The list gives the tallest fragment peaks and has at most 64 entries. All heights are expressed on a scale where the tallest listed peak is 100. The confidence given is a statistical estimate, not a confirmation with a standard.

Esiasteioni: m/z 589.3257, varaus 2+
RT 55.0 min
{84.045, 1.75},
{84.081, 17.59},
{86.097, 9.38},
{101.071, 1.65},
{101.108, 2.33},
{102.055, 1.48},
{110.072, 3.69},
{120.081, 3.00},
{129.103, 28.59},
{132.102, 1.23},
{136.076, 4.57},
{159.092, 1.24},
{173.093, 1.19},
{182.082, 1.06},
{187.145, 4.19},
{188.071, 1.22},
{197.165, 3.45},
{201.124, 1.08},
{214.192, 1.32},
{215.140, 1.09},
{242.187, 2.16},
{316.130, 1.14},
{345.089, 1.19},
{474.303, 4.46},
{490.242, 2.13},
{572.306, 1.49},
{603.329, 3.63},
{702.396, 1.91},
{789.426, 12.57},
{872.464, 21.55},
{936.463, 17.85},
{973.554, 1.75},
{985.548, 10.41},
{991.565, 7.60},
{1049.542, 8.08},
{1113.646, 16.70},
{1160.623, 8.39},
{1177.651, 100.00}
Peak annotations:
y3 +REW 490.242
y4 +I 603.329
y5 +V 702.396
y6 +S 789.426
y7 +M(+15.99) 936.463
y8 +I 1049.542
b2 +KI 242.187
b8 973.554
y2-H2O 316.130
y7-CH4SO 872.464
y8-CH4SO 985.548
a1 101.108
a2 214.192
prec 1177.651
immonium E-H2O 84.045
immonium K-NH3 84.081
immonium L/I 86.097
immonium E 102.055
immonium W 159.092
Leading candidate: KIM(+15.99)SVIREW
Estimated confidence: 0.99
Modifications: oxidation on M3
Matched intensity: 69%
Bonds covered: 7 of 8
Observed mass: 1176.637 Da
Stretches of unproven order: R7-E8

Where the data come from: Sample origin: Homo sapiens. Conditions of this sample: extract: MHC class I immunoprecipitated peptides. Note that the peptides were measured with no protease digestion. What were the spectra measured on? orbitrap.